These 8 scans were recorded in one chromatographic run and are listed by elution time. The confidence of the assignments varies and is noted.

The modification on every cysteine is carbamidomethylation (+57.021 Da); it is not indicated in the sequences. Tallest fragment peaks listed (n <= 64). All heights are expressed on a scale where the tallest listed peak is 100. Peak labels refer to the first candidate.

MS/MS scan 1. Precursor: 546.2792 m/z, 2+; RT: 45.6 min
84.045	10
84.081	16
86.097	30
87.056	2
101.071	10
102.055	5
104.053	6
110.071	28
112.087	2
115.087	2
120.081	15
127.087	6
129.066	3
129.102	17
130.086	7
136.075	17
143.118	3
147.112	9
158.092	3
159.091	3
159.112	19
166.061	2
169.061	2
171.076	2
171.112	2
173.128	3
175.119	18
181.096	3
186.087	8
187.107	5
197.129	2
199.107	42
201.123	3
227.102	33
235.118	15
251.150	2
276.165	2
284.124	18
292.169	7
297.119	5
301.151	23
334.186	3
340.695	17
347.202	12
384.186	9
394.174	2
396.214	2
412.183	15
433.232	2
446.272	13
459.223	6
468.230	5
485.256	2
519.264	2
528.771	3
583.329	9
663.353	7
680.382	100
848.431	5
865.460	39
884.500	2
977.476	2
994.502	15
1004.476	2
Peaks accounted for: 175.12 = y1 +R, 276.17 = y2 +T, 347.20 = y3 +A, 446.27 = y4 +V, 583.33 = y5 +H, 292.17 = y5 2+, 680.38 = y6 +P, 340.70 = y6 2+, 865.46 = y8 +GQ, 433.23 = y8 2+, 994.50 = y9 +E, 227.10 = b2 +PE, 284.12 = b3 +G, 412.18 = b4 +Q, 459.22 = b9 2+, 158.09 = y1-NH3, 663.35 = y6-NH3, 396.21 = y7-NH3 2+, 848.43 = y8-NH3, 977.48 = y9-NH3, 394.17 = b4-H2O, 199.11 = a2, 384.19 = a4, 143.12 = VA-CO internal, 171.11 = VA internal, 186.09 = GQ internal, 235.12 = PH internal, 334.19 = PHV internal, 84.05 = immonium E-H2O, 101.07 = immonium Q, 102.06 = immonium E, 110.07 = immonium H, 112.09 = immonium R-NH3
Candidates:
  PEGQPHVATR (confidence 90%)
PTMs: none
Molecular formula: C46H74N16O15
Backbone bonds with an ion: 9 of 9
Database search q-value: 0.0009
Measured neutral mass: 1090.544 Da
Peptide ends: one end was not made by the enzyme

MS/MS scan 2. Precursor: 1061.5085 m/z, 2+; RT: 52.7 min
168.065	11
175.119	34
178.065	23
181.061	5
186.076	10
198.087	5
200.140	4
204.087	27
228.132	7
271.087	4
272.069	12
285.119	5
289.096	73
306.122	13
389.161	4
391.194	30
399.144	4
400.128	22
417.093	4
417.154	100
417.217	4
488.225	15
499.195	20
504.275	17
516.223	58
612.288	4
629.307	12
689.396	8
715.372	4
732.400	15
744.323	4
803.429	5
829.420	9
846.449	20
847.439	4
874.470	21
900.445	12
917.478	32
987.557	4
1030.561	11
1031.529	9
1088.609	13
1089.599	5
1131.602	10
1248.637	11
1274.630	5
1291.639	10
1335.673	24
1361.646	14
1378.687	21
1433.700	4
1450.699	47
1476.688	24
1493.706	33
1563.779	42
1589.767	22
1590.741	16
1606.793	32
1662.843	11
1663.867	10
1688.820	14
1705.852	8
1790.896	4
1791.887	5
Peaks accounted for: 175.12 = y1 +R, 391.19 = y3 +TD, 504.28 = y4 +I, 732.40 = y6 +GK(+43.01), 846.45 = y7 +N, 917.48 = y8 +A, 1030.56 = y9 +I, 1131.60 = y10 +T, 1291.64 = y11 +C, 1378.69 = y12 +S, 1493.71 = y13 +D, 1606.79 = y14 +I, 1705.85 = y15 +V, 289.10 = b2 +CQ, 417.15 = b3 +Q, 516.22 = b4 +V, 629.31 = b5 +I, 715.37 = y6-NH3, 829.42 = y7-NH3, 900.45 = y8-NH3, 1361.65 = y12-NH3, 1476.69 = y13-NH3, 1589.77 = y14-NH3, 1688.82 = y15-NH3, 271.09 = b2-H2O, 272.07 = b2-NH3, 399.14 = b3-H2O, 400.13 = b3-NH3, 499.20 = b4-NH3, 612.29 = b5-NH3, 389.16 = a3, 488.23 = a4, 200.14 = QV-CO internal, 228.13 = QV internal
Candidates:
  CQQVIDSCTIANGK(+43.01)ITDR (confidence 90%)
PTMs: carbamylation on K14
Molecular formula: C84H144N28O32S2
Backbone bonds with an ion: 14 of 17
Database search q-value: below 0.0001
Measured neutral mass: 2121.002 Da

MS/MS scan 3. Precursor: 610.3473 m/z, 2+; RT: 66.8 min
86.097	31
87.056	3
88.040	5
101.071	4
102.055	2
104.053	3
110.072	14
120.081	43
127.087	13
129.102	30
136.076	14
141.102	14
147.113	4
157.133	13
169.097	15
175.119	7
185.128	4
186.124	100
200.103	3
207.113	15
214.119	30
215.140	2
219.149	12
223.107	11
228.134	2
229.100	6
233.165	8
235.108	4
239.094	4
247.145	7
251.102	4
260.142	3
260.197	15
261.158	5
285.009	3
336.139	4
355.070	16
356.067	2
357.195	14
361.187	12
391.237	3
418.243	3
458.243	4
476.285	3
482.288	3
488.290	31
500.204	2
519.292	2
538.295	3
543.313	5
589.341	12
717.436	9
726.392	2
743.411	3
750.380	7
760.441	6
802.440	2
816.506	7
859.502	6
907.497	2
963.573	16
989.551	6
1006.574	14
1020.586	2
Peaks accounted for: 260.20 = y2 +KL, 391.24 = y3 +M, 488.29 = y4 +P, 589.34 = y5 +T, 760.44 = y6 +K(+43.01), 859.50 = y7 +V, 1006.57 = y8 +F, 214.12 = b2 +NV, 361.19 = b3 +F, 743.41 = y6-NH3, 989.55 = y8-NH3, 87.06 = a1, 186.12 = a2, 219.15 = VF-CO internal, 229.10 = PM internal, 247.15 = VF internal, 260.14 = MK internal, 357.20 = PMK internal, 418.24 = FVK(+43.01) internal, 458.24 = TPMK internal, 519.29 = FVK(+43.01)T internal, 86.10 = immonium L/I, 104.05 = immonium M, 120.08 = immonium F
Candidates:
  NVFVK(+43.01)TPMKL (confidence 90%)
PTMs: carbamylation on K5
Molecular formula: C56H94N14O14S
Backbone bonds with an ion: 7 of 9
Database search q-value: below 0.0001
Measured neutral mass: 1218.680 Da

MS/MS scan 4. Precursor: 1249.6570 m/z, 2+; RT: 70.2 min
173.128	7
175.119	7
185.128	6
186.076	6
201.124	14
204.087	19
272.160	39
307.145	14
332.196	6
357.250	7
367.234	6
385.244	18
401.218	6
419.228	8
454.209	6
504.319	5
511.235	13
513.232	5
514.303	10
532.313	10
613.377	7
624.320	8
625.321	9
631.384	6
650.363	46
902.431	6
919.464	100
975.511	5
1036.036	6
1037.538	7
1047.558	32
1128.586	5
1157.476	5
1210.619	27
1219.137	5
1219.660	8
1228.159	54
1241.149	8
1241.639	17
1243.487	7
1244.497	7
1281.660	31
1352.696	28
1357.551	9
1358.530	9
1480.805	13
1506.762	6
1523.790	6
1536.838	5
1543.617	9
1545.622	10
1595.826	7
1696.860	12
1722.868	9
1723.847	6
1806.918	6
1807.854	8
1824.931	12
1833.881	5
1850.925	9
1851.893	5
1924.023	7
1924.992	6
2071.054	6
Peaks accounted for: nothing assigned
Candidates: unidentified
Measured neutral mass: 2497.299 Da

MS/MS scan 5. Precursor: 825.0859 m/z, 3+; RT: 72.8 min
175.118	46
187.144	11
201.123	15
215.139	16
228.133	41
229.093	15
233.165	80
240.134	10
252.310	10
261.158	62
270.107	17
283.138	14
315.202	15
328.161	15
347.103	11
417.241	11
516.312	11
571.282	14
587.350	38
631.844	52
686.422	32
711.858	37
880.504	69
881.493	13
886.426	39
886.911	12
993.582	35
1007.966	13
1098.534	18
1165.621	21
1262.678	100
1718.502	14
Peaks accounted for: 175.12 = y1 +R, 417.24 = y3 +IE, 516.31 = y4 +V, 587.35 = y5 +A, 686.42 = y6 +V, 880.50 = y8 +GH, 993.58 = y9 +I, 1165.62 = y11 +GD, 1262.68 = y12 +P, 631.84 = y12 2+, 711.86 = y13 2+ +C, 886.43 = y16 2+ +YGE, 261.16 = b2 +FL, 233.17 = a2, 228.13 = IN internal, 229.09 = NN internal, 270.11 = PGD internal, 328.16 = NNV internal, 347.10 = GEC internal
Candidates:
  FLINNVYGECPGDIGHVAVIER via the M+1 peak (confidence 98%)
PTMs: only the fixed ones
Molecular formula: C110H170N30O33S
Backbone bonds with an ion: 12 of 21
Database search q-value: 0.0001
Measured neutral mass: 2472.236 Da (M+1 peak)

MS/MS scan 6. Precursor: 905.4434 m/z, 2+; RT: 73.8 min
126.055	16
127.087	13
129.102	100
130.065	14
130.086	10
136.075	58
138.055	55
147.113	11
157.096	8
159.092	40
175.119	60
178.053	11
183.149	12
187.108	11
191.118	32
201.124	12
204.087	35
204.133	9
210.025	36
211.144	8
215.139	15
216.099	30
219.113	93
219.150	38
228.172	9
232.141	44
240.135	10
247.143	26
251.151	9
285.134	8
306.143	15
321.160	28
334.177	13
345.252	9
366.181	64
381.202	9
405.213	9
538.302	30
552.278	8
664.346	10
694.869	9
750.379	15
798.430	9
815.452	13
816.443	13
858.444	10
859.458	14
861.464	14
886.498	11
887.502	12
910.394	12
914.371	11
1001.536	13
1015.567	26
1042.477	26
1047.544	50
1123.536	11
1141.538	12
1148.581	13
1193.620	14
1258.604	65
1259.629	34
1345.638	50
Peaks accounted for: 345.25 = y3 +KVV, 815.45 = y7, 886.50 = y8 +A, 1001.54 = y9 +N(+0.98), 1258.60 = y11 +PC, 1345.64 = y12 +S, 219.11 = b2 +FA, 366.18 = b3 +F, 552.28 = b5 +VS, 798.43 = y7-NH3, 191.12 = a2, 334.18 = FVS internal, 405.21 = AFVS internal, 887.50 = y8 M+1
Candidates:
  FAFVSPCN(+0.98)ANQEVKVV (confidence 80%)
  FAFVSPCNAN(+0.98)QEVKVV (confidence 15%)
The fragments leave the site open.
Measured neutral mass: 1808.872 Da

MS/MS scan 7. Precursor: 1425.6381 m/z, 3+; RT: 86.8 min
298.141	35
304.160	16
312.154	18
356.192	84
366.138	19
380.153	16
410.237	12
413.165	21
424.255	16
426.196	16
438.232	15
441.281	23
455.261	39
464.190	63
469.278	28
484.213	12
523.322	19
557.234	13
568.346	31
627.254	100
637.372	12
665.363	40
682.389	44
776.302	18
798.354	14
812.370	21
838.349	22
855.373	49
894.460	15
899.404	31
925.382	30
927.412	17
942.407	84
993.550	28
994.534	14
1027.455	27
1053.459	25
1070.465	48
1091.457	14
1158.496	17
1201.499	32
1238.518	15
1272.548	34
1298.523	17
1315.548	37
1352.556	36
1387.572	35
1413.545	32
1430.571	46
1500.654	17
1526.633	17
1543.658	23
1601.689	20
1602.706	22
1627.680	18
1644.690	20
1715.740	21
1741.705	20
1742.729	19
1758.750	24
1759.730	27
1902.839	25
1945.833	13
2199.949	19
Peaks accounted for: 304.16 = y2 +ER, 464.19 = y3 +C, 627.25 = y4 +Y, 798.35 = y5 +K(+43.01), 855.37 = y6 +G, 942.41 = y7 +S, 1070.47 = y8 +Q, 1201.50 = y9 +M, 1315.55 = y10 +N, 1430.57 = y11 +D, 1543.66 = y12 +L, 1644.69 = y13 +T, 1758.75 = y14 +N, 356.19 = b4, 469.28 = b5 +I, 568.35 = b6 +V, 682.39 = b7 +N, 894.46 = b9 +PD, 838.35 = y6-NH3, 925.38 = y7-NH3, 1298.52 = y10-NH3, 1413.55 = y11-NH3, 1526.63 = y12-NH3, 1627.68 = y13-NH3, 1741.71 = y14-NH3, 665.36 = b7-NH3, 441.28 = a5, 298.14 = PAE internal, 312.15 = PDV internal, 413.17 = DPAE internal, 424.26 = IVNP internal, 426.20 = VNPD internal, 455.26 = QIVN internal
Candidates:
  IGGQIVNPDVMMSDFSGGIDPAEWNTLDNMQSGK(+43.01)YCER (confidence 90%)
PTMs: carbamylation on K34
Molecular formula: C180H276N50O63S4
Backbone bonds with an ion: 18 of 37
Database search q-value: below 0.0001
Measured neutral mass: 4273.892 Da

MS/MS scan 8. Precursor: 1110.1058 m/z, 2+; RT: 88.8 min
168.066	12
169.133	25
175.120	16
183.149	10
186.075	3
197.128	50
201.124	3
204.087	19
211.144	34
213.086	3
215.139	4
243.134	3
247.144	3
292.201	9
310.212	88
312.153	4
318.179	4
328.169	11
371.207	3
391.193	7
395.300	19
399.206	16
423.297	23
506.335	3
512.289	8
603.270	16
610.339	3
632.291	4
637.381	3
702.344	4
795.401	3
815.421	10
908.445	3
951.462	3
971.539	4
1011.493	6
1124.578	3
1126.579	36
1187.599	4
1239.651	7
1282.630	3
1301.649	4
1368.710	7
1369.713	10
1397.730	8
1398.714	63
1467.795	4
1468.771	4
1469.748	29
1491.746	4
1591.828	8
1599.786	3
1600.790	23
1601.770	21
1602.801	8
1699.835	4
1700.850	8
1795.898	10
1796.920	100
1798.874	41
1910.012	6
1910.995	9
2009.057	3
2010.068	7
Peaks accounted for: 175.12 = y1 +R, 632.29 = y4 +YYM, 971.54 = y7 +LLL, 1187.60 = y9 +SQ(+0.98), 1301.65 = y10 +N, 1398.71 = y11 +P, 1469.75 = y12 +A, 1600.79 = y13 +M, 1699.84 = y14 +V, 1796.92 = y15 +P, 1910.01 = y16 +L, 2009.06 = y17 +V, 211.14 = b2 +IP, 310.21 = b3 +V, 423.30 = b4 +L, 292.20 = b3-H2O, 183.15 = a2, 395.30 = a4, 169.13 = PV-CO internal, 197.13 = PV internal, 215.14 = Q(+0.98)L-CO internal, 243.13 = Q(+0.98)L internal, 328.17 = PVM internal, 399.21 = PVMA internal, 506.34 = PVLPV internal, 2010.07 = y17 M+1
Candidates:
  IPVLPVMAPNSQ(+0.98)LLLYYMR (confidence 65%)
  IPVLPVMAPN(+0.98)SQLLLYYMR (confidence 30%)
The fragments leave the site open.
Measured neutral mass: 2218.197 Da

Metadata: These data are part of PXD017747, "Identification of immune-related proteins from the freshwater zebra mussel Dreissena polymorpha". Sample from Dreissena polymorpha. The sample was digested using trypsin. The mass spectrometer used for acquisition was Q Exactive HF.